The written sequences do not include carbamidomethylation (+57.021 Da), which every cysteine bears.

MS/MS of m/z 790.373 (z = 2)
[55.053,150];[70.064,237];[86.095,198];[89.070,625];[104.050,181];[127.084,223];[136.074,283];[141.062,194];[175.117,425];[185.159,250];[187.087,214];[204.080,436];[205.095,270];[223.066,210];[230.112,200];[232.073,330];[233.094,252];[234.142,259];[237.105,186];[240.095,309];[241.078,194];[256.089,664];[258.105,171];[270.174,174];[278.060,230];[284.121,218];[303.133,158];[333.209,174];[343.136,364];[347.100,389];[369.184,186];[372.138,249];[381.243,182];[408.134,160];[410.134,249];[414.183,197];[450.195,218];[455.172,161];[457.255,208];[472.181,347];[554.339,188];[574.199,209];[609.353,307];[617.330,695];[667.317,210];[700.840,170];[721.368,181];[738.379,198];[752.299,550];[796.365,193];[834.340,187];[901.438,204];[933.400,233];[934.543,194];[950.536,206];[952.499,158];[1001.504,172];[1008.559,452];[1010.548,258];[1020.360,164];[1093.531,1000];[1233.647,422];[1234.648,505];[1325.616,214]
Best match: ACDPEGPLMLYVSK - good, 90%
Modified residues: only the fixed ones | Elemental formula: C69H110N16O22S2 | Bonds covered: 6 of 13 | Residues the ladder does not order: A1-C2, P4-G6, P7-M9, L10-Y11, S13-K14
Assigned peaks: y11++ = 617.330 | y11+ 13C = 1234.648 | a2+ = 204.080 | y11+ = 1233.647 | b3+ = 347.100 | b2+ = 232.073 | y5+ = 609.353 | imm. Y = 136.074 | y2+ = 234.142 | imm. P = 70.064 | internal PEG = 284.121 | y8+ = 950.536 | imm. L/I = 86.095 | imm. M = 104.050 | y3+ = 333.209

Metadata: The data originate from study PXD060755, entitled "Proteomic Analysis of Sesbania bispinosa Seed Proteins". Bottom-up proteomic survey of Sesbania bispinosa seed proteins. Seed protein extract was fractionated by ammonium sulfate precipitation (30%, 60%, 90% saturation), separated by SDS-PAGE, and gel bands were digested and analysed by LC-MS/MS to catalogue the seed proteome. Conditions of this sample: organism: Sesbania bispinosa; material: seed; extract: Tris-HCl buffer extract, ammonium sulfate precipitated, SDS-PAGE in-gel tryptic digest. Digestion enzyme: trypsin. Spectra from 6540 Q-TOF LC/MS.